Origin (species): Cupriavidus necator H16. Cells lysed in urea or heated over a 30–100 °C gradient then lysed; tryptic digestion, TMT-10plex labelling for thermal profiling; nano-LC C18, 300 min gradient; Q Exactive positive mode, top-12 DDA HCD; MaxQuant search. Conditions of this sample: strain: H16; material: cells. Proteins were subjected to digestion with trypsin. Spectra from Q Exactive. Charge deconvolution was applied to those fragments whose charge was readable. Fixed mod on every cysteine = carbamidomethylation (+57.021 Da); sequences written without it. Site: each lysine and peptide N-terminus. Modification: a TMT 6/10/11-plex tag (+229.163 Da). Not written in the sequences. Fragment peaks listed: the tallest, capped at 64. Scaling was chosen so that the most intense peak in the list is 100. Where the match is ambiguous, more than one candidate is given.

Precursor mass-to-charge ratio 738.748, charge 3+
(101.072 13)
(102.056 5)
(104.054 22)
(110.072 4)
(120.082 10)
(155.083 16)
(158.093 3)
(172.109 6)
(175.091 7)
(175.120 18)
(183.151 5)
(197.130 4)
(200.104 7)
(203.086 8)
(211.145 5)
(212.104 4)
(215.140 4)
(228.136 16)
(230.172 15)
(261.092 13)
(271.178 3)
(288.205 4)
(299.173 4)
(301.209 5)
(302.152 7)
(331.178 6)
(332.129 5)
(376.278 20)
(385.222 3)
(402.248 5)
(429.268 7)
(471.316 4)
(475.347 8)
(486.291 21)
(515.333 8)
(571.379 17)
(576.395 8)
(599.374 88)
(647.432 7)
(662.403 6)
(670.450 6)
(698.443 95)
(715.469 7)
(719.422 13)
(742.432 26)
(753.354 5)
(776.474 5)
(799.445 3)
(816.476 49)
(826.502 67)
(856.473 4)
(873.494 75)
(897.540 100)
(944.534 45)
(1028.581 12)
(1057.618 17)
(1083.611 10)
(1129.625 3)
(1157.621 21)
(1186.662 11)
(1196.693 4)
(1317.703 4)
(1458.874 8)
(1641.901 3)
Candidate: AQGLVQAMEIAGPGFINLR
Conf.: very high, 99%
Elemental formula: C96[13C]4H165N26[15N]O27S | Taxon: Cupriavidus necator | Neutral mass: 2213.222 Da | Order not shown by the fragments: none
Fragment annotation:
b7 897.540
b5 698.443
b4 599.374
y8 873.494
b6 826.502
y7 816.476
y9 944.534
imm. M 104.054
b3 486.291
b9 1157.621
y1 175.120
a4 571.379
y10 1057.618
internal GP 155.083
internal VQ 228.136
intact tag 230.172
internal ME 261.092
imm. Q 101.072
y6 719.422
b8 1028.581
y11 1186.662
imm. F 120.082
internal AM 203.086
y4 515.333
internal PGF 302.152
internal AM-CO 175.091
internal QA 200.104
b2 429.268
a5 670.450
internal QA-CO 172.109
y5 662.403
imm. E 102.056
y3 402.248
internal AME 332.129
b1 301.209
internal GPG 212.104
y8-NH3 856.473
y2 288.205
y12 1317.703
internal QGL 299.173
y3-NH3 385.222
y7-NH3 799.445
a9 1129.625
y2-NH3 271.178
y1-NH3 158.093